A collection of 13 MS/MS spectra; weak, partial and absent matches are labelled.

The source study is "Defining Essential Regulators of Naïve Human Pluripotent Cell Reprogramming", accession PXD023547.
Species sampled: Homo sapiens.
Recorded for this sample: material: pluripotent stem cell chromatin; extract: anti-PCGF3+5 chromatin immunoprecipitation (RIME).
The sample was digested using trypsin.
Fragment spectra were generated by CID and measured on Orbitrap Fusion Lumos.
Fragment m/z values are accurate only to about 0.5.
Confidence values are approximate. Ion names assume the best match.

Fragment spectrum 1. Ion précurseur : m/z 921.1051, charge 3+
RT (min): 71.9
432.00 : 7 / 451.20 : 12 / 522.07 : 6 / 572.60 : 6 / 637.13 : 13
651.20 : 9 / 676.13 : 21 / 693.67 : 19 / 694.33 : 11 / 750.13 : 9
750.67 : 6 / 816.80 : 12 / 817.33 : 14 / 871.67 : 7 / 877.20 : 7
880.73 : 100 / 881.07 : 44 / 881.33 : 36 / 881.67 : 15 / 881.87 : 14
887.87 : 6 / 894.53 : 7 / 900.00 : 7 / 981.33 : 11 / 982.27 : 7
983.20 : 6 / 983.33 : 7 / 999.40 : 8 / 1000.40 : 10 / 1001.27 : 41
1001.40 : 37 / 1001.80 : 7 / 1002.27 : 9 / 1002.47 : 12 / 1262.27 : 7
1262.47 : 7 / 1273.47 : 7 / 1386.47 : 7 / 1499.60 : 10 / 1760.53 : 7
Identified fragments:
432.00 → y3
676.13 → y5
1001.27 → y8
1262.47 → y10
1000.40 → y16++
981.33 → b6
572.60 → b7++
1273.47 → b8
637.13 → b8++
1386.47 → b9
693.67 → b9++
1499.60 → b10
750.13 → b10++
880.73 → b12++
983.33 → y8-H2O
817.33 → b5-NH3
982.27 → b6 isotope
Assignment: [+304.2071]-DQQSAFYEILNM[+15.9949]PN[+0.9840]LN[+0.9840]EEQR
Confidence: very low, 35%
Runners-up: [+304.2071]-DQQSAFYEILN[+0.9840]M[+15.9949]PNLN[+0.9840]EEQR (very low, 15%); [+304.2071]-DQQSAFYEILNM[+15.9949]PN[+0.9840]LNEEQ[+0.9840]R (very low, 10%); [+304.2071]-DQQSAFYEILNM[+15.9949]PNLN[+0.9840]EEQ[+0.9840]R (very low, 10%); none of these (very low, 30%)

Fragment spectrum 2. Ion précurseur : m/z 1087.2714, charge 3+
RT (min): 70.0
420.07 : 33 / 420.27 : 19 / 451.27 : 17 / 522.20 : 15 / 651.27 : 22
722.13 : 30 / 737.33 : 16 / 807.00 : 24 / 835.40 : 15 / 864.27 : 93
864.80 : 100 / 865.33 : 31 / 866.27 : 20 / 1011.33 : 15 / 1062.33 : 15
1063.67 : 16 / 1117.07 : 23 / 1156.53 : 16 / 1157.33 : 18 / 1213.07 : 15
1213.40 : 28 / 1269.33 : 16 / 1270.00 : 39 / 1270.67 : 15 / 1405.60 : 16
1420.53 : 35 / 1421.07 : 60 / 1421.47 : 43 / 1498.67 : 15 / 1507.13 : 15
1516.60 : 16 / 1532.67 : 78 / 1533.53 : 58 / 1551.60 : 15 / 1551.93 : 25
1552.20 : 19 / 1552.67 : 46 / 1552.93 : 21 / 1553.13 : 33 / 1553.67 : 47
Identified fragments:
451.27 → y1
522.20 → y2
651.27 → y3
722.13 → y4
835.40 → y5
1062.33 → y7
1532.67 → y12
1421.07 → y21++
420.07 → b1
737.33 → b4
807.00 → b9++
864.80 → b10++
1156.53 → b16++
1213.40 → b17++
1270.00 → b18++
1405.60 → b21++
1011.33 → b13-H2O++
1533.53 → y12 isotope
Assignment: [+304.2071]-N[+0.9840]GFIQSLK[+304.2071]DDPSQSANLLAEAK[+304.2071]
Confidence: high, 95%
Runners-up: none in contention
Modified residues: a TMTpro tag on the N-terminus, deamidation on N1, a TMTpro tag on K8 and a TMTpro tag on K22

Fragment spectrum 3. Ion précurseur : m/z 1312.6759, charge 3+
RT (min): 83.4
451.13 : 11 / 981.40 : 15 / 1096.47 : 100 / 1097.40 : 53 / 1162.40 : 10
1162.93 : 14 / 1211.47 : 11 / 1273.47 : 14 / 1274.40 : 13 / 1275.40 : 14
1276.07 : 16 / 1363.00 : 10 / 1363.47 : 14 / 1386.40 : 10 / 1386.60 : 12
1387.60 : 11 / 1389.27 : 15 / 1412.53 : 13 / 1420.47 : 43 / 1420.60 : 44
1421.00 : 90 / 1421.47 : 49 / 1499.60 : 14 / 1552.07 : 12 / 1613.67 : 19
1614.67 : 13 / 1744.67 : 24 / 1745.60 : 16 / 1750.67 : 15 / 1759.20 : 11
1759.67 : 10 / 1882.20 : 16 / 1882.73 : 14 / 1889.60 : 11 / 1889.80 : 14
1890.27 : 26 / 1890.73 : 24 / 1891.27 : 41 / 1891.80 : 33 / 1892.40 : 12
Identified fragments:
451.13 → y1
1211.47 → y8
1162.40 → y17++
1275.40 → y19++
1552.07 → y23++
1759.20 → y27++
981.40 → b6
1273.47 → b8
1386.60 → b9
1499.60 → b10
1613.67 → b11
1744.67 → b12
1363.47 → b20++
1421.00 → b21++
1096.47 → y7 or y16++
1274.40 → b8 isotope
1387.60 → b9 isotope
1614.67 → b11 isotope
1745.60 → b12 isotope
Assignment: [+304.2071]-DQQSAFYEILNMPNLNEEQRN[+0.9840]GFIQSLK[+304.2071]
Confidence: low, 60%
Runners-up: [+304.2071]-DQQSAFYEILNMPNLNEEQRNGFIQ[+0.9840]SLK[+304.2071] (very low, 15%); none of these (very low, 25%)

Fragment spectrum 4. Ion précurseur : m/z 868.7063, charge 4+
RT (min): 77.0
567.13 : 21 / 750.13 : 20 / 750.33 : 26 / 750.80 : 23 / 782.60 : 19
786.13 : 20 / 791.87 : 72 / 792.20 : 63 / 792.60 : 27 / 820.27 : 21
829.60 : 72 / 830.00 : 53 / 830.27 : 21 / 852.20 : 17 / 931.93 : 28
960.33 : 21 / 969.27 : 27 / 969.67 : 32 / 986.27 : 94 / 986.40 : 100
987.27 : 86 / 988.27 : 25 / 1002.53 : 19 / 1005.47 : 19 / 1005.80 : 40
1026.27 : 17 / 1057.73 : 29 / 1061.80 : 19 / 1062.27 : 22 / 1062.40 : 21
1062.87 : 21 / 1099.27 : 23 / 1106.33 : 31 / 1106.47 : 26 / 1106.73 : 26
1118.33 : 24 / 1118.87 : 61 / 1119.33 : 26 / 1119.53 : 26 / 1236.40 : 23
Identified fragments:
986.40 → y8
1099.27 → y9
1236.40 → y10
567.13 → b2
750.33 → b7++
1005.80 → b11++
1062.27 → b12++
1118.87 → b13++
791.87 → b14+++
829.60 → b15+++
969.27 → y8-NH3 or y21+++
Assignment: [+304.2071]-FN[+0.9840]K[+304.2071]EQQN[+0.9840]AFYEILHLPNLTEEQR
Confidence: very low, 35%
Runners-up: [+304.2071]-FN[+0.9840]K[+304.2071]EQ[+0.9840]QNAFYEILHLPNLTEEQR (very low, 10%); [+304.2071]-FN[+0.9840]K[+304.2071]EQQ[+0.9840]NAFYEILHLPNLTEEQR (very low, 10%); [+304.2071]-FNK[+304.2071]EQQ[+0.9840]N[+0.9840]AFYEILHLPNLTEEQR (very low, 10%); none of these (very low, 35%)

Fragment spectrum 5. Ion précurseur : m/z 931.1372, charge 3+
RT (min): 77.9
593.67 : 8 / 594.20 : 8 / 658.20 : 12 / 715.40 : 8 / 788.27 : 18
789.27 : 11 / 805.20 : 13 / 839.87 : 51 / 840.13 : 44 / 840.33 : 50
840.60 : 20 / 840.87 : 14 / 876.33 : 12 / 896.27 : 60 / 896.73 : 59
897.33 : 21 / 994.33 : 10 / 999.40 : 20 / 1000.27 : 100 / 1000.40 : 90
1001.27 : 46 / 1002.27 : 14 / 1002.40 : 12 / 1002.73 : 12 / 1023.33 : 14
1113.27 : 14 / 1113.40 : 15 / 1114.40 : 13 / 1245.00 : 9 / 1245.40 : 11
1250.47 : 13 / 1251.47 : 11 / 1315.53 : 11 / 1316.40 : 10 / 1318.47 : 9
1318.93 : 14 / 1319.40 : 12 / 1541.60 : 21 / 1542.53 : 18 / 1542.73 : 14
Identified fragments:
788.27 → y6
1000.27 → y8
1113.40 → y9
1250.47 → y10
805.20 → b4
876.33 → b5
1023.33 → b6
593.67 → b7++
1315.53 → b8
1541.60 → b10
839.87 → b11++
896.27 → b12++
1002.73 → b14++
1245.40 → b18++
658.20 → y5-NH3 or b8++
789.27 → y6 isotope
1114.40 → y9 isotope
1251.47 → y10 isotope
1316.40 → b8 isotope
1542.53 → b10 isotope
Assignment: [+304.2071]-EQQN[+0.9840]AFYEILHLPN[+0.9840]LNEEQR
Confidence: low, 45%
Runners-up: [+304.2071]-EQQ[+0.9840]NAFYEILHLPN[+0.9840]LNEEQR (very low, 15%); [+304.2071]-EQ[+0.9840]QNAFYEILHLPN[+0.9840]LNEEQR (very low, 10%); [+304.2071]-EQQN[+0.9840]AFYEILHLPNLN[+0.9840]EEQR (very low, 10%); none of these (very low, 20%)

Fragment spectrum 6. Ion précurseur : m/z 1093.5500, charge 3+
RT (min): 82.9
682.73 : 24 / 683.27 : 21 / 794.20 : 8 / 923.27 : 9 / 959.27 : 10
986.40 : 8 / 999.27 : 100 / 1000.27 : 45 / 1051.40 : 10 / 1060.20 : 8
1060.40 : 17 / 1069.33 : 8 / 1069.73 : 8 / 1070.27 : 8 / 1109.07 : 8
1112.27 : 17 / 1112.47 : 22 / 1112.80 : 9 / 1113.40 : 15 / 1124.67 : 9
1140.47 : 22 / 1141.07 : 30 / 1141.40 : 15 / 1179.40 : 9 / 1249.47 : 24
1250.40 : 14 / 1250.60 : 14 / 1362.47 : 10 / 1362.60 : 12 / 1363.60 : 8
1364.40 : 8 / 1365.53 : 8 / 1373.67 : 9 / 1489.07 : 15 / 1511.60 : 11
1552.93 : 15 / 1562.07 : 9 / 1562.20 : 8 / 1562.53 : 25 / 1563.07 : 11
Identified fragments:
999.27 → y8
1112.47 → y9
1249.47 → y10
1362.60 → y11
923.27 → b4
1051.40 → b5
1179.40 → b6
1364.40 → b8
682.73 → b8++
1511.60 → b9
959.27 → b12++
1140.47 → b15++
1489.07 → b21++
1552.93 → b22++
1000.27 → y8 isotope
1250.40 → y10 isotope
1363.60 → y11 isotope
1365.53 → b8 isotope
Assignment: [+304.2071]-FNK[+100.0160]EQQNAFYEILHLPNLNEEQR
Confidence: high, 85%
Runners-up: none of these (very low, 15%)
Modified residues: a TMTpro tag on the N-terminus and succinylation on K3

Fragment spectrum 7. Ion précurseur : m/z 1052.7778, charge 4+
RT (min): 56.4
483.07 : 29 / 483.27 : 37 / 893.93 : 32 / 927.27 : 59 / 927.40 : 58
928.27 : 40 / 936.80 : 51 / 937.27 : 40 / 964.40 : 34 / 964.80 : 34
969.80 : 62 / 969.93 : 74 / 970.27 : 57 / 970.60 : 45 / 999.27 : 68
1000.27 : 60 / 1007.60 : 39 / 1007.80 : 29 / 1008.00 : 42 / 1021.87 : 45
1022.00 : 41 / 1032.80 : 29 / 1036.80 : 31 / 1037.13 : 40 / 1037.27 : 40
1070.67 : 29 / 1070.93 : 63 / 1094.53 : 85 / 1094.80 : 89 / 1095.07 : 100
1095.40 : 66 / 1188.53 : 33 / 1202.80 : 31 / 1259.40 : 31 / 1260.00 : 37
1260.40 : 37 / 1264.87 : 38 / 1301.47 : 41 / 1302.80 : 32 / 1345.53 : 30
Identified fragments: none
Assignment: no reliable match

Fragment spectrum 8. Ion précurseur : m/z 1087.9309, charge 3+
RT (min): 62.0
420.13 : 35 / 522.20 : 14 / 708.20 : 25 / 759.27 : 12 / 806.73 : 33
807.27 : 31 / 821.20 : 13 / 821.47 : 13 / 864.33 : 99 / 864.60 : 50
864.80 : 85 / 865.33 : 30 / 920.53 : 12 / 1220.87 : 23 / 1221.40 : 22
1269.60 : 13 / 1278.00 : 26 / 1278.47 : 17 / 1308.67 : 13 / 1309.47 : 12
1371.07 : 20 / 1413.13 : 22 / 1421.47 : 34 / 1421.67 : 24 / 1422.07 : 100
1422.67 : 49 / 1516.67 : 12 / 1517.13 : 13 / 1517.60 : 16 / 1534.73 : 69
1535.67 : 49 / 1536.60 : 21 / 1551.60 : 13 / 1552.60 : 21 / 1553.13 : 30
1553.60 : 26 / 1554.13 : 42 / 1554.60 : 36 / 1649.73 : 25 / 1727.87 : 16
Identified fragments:
522.20 → y2
708.20 → y4
821.47 → y5
920.53 → y6
1534.73 → y12
1649.73 → y13
1422.07 → y21++
420.13 → b1
806.73 → b9++
1727.87 → b10
864.33 → b10++
1220.87 → b17++
1278.00 → b18++
1371.07 → b20++
759.27 → y12-NH3++ or y12-H2O++
1413.13 → y21-NH3++ or y21-H2O++
1535.67 → y12 isotope
Assignment: [+304.2071]-N[+0.9840]GFIQSLK[+304.2071]DDPSQSTNVLGEAK[+304.2071]
Confidence: moderate, 70%
Runners-up: [+304.2071]-NGFIQ[+0.9840]SLK[+304.2071]DDPSQSTNVLGEAK[+304.2071] (very low, 10%); none of these (very low, 20%)

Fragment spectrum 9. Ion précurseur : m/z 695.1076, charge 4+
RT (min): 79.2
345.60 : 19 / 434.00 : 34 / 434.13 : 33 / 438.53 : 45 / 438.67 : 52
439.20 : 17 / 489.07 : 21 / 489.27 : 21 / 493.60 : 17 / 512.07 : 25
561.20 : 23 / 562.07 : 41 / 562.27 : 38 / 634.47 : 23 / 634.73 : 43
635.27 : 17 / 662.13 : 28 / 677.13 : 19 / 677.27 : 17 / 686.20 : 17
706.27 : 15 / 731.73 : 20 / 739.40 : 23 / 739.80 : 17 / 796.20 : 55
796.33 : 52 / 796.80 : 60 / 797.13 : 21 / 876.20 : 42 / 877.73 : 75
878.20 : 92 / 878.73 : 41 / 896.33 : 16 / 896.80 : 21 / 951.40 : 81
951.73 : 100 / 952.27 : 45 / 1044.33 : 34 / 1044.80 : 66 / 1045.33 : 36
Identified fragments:
561.20 → y4
662.13 → y5
493.60 → y8++
731.73 → y12++
796.80 → y13++
878.20 → y14++
951.73 → y15++
634.73 → y15+++
1044.80 → y17++
739.40 → y18+++
434.00 → b1
562.07 → b2
345.60 → b3++
876.20 → b5
896.80 → b12++
Assignment: [+304.2071]-EQQN[+0.9840]AFYEILHLPNLTEEQR
Confidence: moderate, 75%
Runners-up: [+304.2071]-EQQ[+0.9840]NAFYEILHLPNLTEEQR (very low, 15%)

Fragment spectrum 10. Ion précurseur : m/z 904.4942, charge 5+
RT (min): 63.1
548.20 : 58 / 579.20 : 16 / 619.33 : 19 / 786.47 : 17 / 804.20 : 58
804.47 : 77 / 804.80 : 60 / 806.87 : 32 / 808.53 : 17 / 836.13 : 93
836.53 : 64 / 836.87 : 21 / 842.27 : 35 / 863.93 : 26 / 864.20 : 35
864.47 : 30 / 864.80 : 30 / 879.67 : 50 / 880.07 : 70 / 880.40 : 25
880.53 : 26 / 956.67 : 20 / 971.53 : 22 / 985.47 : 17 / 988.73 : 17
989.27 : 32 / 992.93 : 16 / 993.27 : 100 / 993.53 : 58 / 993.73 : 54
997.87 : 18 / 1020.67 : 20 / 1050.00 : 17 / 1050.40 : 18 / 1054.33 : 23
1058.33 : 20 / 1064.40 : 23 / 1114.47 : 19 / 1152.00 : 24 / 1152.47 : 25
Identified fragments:
548.20 → y2
619.33 → y3
806.87 → b9++
864.80 → b10++
956.67 → b12++
1020.67 → b13++
1064.40 → y7 or b14++
Assignment: [+304.2071]-N[+0.9840]GFIQSLK[+304.2071]DDPSQSANVLGEAQK[+304.2071]LN[+0.9840]DSQAPK[+304.2071]
Confidence: very low, 25%
Runners-up: [+304.2071]-N[+0.9840]GFIQSLK[+304.2071]DDPSQSANVLGEAQK[+304.2071]LNDSQ[+0.9840]APK[+304.2071] (very low, 20%); [+304.2071]-N[+0.9840]GFIQSLK[+304.2071]DDPSQSAN[+0.9840]VLGEAQK[+304.2071]LNDSQAPK[+304.2071] (very low, 10%); [+304.2071]-N[+0.9840]GFIQSLK[+304.2071]DDPSQSANVLGEAQ[+0.9840]K[+304.2071]LNDSQAPK[+304.2071] (very low, 10%); none of these (very low, 35%)

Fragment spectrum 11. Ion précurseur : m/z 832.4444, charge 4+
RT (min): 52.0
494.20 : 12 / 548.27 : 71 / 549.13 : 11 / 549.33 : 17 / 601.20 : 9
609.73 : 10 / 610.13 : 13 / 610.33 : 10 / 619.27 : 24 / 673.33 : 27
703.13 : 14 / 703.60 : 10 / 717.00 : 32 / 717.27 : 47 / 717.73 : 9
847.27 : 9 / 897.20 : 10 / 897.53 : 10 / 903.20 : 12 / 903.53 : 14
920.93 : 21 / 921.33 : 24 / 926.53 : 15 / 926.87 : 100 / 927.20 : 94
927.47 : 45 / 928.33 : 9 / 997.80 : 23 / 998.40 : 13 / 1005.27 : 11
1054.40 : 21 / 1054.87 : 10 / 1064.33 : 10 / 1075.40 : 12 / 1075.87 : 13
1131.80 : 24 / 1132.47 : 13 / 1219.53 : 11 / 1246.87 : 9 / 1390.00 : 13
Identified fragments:
548.27 → y2
619.27 → y3
1064.33 → y7
997.80 → y13++
1054.40 → y14++
703.60 → y14+++
847.27 → b5
1005.27 → b7
1219.53 → b9
1075.87 → b15++
1132.47 → b16++
1246.87 → b18++
1390.00 → b21++
549.13 → y2 isotope
Assignment: [+304.2071]-DDPSQSAN[+0.9840]VLGEAQK[+304.2071]LN[+0.9840]DSQAPK[+304.2071]
Confidence: very low, 35%
Runners-up: [+304.2071]-DDPSQSAN[+0.9840]VLGEAQK[+304.2071]LNDSQ[+0.9840]APK[+304.2071] (very low, 20%); [+304.2071]-DDPSQSAN[+0.9840]VLGEAQ[+0.9840]K[+304.2071]LNDSQAPK[+304.2071] (very low, 10%); [+304.2071]-DDPSQSANVLGEAQ[+0.9840]K[+304.2071]LN[+0.9840]DSQAPK[+304.2071] (very low, 5%); none of these (very low, 30%)

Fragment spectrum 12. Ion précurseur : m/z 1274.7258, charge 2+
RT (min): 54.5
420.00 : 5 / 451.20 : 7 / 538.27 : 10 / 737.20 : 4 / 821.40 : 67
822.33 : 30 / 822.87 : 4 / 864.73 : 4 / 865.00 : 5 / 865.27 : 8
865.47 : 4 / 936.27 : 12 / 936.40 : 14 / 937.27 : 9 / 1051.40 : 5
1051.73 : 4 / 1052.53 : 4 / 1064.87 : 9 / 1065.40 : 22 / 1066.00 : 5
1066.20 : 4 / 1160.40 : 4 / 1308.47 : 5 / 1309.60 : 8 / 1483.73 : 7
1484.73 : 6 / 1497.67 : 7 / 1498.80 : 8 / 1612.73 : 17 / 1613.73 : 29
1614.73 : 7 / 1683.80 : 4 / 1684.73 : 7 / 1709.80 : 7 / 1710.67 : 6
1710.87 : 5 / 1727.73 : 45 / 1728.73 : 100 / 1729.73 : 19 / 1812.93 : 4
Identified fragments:
451.20 → y1
538.27 → y2
821.40 → y5
936.40 → y6
1051.40 → y7
1483.73 → y8
1683.80 → y10
1064.87 → y14++
420.00 → b1
737.20 → b4
865.27 → b5
1065.40 → b7
1497.67 → b8
1612.73 → b9
1727.73 → b10
1709.80 → b10-H2O
822.33 → y5 isotope
937.27 → y6 isotope
1484.73 → y8 isotope
Assignment: [+304.2071]-N[+0.9840]GFIQSLK[+304.2071]DDPSVSK[+304.2071]
Confidence: high, 95%
Runners-up: none in contention
Modified residues: a TMTpro tag on the N-terminus, deamidation on N1, a TMTpro tag on K8 and a TMTpro tag on K15

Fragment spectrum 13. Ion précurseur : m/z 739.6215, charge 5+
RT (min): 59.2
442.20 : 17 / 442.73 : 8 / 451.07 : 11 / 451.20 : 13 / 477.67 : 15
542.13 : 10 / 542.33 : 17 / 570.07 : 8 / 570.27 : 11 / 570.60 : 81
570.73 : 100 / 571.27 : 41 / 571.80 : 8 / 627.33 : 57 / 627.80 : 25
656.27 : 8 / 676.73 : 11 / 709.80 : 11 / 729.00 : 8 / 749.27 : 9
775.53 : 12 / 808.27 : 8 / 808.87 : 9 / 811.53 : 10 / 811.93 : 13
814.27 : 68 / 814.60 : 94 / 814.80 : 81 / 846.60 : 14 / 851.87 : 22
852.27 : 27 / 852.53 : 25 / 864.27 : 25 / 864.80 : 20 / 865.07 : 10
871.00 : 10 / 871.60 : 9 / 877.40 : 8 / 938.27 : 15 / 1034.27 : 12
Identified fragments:
451.20 → y1
542.33 → y4++
570.73 → y5++
627.33 → y6++
877.40 → y16+++
864.80 → b10++
Assignment: [+304.2071]-N[+0.9840]GFIQSLK[+304.2071]DDPSQSTNVLGEAK[+304.2071]K[+304.2071]
Confidence: moderate, 75%
Runners-up: [+304.2071]-NGFIQ[+0.9840]SLK[+304.2071]DDPSQSTNVLGEAK[+304.2071]K[+304.2071] (very low, 5%); [+304.2071]-NGFIQSLK[+304.2071]DDPSQSTN[+0.9840]VLGEAK[+304.2071]K[+304.2071] (very low, 5%); none of these (very low, 15%)